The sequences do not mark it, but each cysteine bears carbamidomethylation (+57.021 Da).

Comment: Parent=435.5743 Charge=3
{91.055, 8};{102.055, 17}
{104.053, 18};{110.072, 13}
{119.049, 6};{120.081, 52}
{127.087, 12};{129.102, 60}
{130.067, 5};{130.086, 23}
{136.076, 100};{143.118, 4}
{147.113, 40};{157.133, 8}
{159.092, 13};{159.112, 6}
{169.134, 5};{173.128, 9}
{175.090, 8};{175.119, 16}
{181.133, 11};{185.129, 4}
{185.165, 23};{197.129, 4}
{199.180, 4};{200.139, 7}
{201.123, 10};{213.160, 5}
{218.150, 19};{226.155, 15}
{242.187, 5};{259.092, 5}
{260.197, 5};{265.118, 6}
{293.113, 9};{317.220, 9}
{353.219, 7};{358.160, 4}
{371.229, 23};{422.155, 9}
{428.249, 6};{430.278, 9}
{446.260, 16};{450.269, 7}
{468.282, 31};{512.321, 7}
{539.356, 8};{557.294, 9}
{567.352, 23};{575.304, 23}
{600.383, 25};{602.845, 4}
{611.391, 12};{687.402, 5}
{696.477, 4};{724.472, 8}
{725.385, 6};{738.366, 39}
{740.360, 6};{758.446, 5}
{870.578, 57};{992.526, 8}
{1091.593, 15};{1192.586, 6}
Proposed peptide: KLEPVYEEVAK
Probability: 0.99
Next best: none
Formula: C60H97N13O19
Monoisotopic mass: 1303.7024 Da
Bonds covered: 9 of 10
Protein: Thioredoxin domain-containing protein (NEMVEDRAFT_v1g242699, A7S406)
Species: Nematostella vectensis
Precursor neutral mass: 1303.701 Da
Residues the ladder does not order: K1-L2
Peak assignments:
mz,ion
102.06,Imm-E
129.10,y1-H2O
130.09,y1-NH3
136.08,Imm-Y
147.11,y1
159.11,y3^2+
169.13,PV-CO internal
197.13,PV internal
200.14,y2-H2O
201.12,y2-NH3
218.15,y2
242.19,b2
259.09,EE internal
265.12,YE-CO internal
293.11,YE internal
317.22,y3
353.22,b3-H2O
358.16,EEV internal
371.23,b3
422.16,YEE internal
428.25,y4-H2O
446.26,y4
450.27,b4-H2O
468.28,b4
539.36,a5
557.29,y5-H2O
567.35,b5
575.30,y5
738.37,y6

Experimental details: Derived from Nematostella vectensis. Digestion protease: trypsin. The mass spectrometer was Q Exactive. The peak lists were processed by MaxQuant, which moves fragments of known charge to their 1+ m/z.